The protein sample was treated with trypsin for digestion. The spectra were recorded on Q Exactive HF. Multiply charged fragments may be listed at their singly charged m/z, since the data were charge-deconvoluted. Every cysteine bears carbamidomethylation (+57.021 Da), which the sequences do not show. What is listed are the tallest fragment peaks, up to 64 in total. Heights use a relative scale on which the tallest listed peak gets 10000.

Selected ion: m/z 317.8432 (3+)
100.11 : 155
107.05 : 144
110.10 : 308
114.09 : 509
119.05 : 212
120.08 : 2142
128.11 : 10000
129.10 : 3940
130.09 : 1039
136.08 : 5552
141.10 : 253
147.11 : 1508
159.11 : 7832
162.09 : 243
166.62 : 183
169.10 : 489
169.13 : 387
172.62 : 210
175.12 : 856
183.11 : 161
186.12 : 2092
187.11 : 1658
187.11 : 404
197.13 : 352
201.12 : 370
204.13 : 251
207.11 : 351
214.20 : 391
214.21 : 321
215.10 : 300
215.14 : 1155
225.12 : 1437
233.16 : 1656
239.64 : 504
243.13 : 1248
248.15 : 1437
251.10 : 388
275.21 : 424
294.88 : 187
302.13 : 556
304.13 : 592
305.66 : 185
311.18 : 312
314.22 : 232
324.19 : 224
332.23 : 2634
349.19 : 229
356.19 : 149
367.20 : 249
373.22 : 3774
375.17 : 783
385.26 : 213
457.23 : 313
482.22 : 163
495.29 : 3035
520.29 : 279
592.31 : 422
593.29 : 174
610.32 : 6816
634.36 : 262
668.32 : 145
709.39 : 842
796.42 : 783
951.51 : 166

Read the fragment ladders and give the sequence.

The precursor at m/z 317.8432, charge 3+, has a neutral mass of 950.508 Da.

Stepping through the y ions from the C-terminus, beginning from water plus a proton (19.018):
y1 147.11: +128.09 = K
y2 275.21: +128.10 = K
y3 332.23: +57.02 = G
y4 495.29: +163.06 = Y
y5 610.32: +115.03 = D
y6 709.39: +99.07 = V
y7 796.42: +87.03 = S
How far from the last y ion to MH+? 155.10 = L/I with the terminal +42.01

From a start of one proton (1.007), the b ions read from the N-terminal end:
b2 243.13: +242.12 = a gap, perhaps E + L/I, or K + N
b4 457.23: +214.10 = a gap, perhaps D + V

This spectrum was matched to (ac)-LSVDYGKK, which has a computed mass of 950.507 Da. These steps cannot tell L from I.

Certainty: fairly confident, 85%
Assigned peaks:
128.11  a1
129.10  y1-H2O
130.09  y1-NH3
136.08  imm. Y
147.11  y1
159.11  SV-CO internal
166.62  y3²⁺
169.10  SV-H2O internal
186.12  GK internal
187.11  SV internal
215.10  VD internal
215.14  a2
225.12  b2-H2O
239.64  y4-NH3²⁺
243.13  b2
248.15  y4²⁺
275.21  y2
302.13  SVD internal
305.66  y5²⁺
314.22  y3-H2O
324.19  b3-H2O
332.23  y3
349.19  YGK internal
457.23  b4
495.29  y4
592.31  y5-H2O
593.29  y5-NH3
610.32  y5
709.39  y6
796.42  y7
951.51  prec